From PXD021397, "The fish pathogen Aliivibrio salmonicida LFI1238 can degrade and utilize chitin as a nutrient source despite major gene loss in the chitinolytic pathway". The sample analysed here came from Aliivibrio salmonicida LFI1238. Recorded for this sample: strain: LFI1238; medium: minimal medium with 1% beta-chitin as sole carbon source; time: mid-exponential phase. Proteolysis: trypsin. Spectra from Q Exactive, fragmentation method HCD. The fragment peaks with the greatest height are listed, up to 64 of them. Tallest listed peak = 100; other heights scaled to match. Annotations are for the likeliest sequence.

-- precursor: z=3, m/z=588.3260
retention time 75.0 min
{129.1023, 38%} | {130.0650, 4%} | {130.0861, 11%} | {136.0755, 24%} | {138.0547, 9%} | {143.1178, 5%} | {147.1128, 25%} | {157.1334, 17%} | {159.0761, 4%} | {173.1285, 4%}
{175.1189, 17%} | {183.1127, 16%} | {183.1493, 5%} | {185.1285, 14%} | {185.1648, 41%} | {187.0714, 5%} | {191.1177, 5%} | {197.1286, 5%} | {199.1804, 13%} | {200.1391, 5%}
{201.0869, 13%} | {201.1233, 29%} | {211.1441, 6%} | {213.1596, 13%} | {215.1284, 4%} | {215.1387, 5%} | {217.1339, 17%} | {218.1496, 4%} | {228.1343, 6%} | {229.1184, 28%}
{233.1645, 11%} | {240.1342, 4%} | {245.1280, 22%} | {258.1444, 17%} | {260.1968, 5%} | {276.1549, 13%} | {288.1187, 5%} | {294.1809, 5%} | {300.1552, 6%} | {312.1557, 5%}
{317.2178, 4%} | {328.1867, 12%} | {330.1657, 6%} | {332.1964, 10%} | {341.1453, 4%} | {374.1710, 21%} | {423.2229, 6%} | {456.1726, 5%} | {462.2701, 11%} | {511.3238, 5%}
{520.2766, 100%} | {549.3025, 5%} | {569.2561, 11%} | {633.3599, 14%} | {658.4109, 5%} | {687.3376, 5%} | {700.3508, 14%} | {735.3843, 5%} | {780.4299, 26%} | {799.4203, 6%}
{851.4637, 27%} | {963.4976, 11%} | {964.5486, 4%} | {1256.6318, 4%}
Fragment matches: y1-H2O 129.1023, y1-NH3 130.0861, y1 147.1128, LA-CO internal 157.1334, DA-CO internal 159.0761, LP-CO internal 183.1493, LA internal 185.1285, LV-CO internal 185.1648, DA internal 187.0714, a2 201.1233, LP internal 211.1441, LV internal 213.1596, PF-CO internal 217.1339, b2 229.1184, PF internal 245.1280, y2-H2O 258.1444, y2 276.1549, ATD internal 288.1187, b3 300.1552, TDL-H2O internal 312.1557, DLV internal 328.1867, TDL internal 330.1657, LAF internal 332.1964, PFE internal 374.1710, y3 423.2229, y4 520.2766, b6-H2O 569.2561, y5 633.3599, b7 700.3508, y6 780.4299, b8 799.4203, y7 851.4637, y8 964.5486
Likeliest peptide: IDAATDLVLAFLPFEK (99%)
Precursor mass error: +0.5 ppm; Intensity explained: 72%; Cleavages seen: 11 of 15; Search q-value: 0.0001; Measured neutral mass: 1761.956 Da